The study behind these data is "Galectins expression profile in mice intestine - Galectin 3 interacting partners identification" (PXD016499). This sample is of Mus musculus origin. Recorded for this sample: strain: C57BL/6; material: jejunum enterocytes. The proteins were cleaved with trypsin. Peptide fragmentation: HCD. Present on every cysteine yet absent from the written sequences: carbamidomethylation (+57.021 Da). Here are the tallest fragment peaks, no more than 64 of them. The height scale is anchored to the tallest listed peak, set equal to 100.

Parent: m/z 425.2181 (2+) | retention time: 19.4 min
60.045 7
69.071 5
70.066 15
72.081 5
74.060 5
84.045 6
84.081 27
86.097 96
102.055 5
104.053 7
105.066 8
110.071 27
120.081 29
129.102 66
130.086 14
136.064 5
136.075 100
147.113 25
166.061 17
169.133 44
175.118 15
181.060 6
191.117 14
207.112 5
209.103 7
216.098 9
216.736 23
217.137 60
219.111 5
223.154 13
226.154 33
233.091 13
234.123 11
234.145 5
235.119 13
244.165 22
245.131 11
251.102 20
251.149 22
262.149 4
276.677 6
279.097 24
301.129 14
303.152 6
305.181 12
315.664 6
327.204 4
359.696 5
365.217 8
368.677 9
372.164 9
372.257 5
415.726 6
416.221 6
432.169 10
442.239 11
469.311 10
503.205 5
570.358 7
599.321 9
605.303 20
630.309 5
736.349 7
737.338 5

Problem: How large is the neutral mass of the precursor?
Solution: A neutral mass of 848.422 Da follows from (m/z − 1.00728) × 2.

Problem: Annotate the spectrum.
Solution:
136.08 immonium Y
86.10 immonium L/I
129.10 y_1-H2O
217.14 a_2
110.07 immonium H
84.08 immonium K-NH3
147.11 y_1
605.30 y_5
130.09 y_1-NH3
305.18 y_3
245.13 b_2
442.24 y_4
432.17 internal-MYH
368.68 y_6(2+)
372.16 internal-YHA
60.05 immonium S
736.35 y_6
104.05 immonium M
303.15 y_5(2+)
503.21 internal-MYHA
234.15 y_2

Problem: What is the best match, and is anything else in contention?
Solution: IMYHASK
Estimated confidence: 99%

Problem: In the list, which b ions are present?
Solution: b2.

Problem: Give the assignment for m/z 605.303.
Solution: m/z: 605.303 | Ion: y_5 | Description: the last 5 residues (YHASK), charge 1+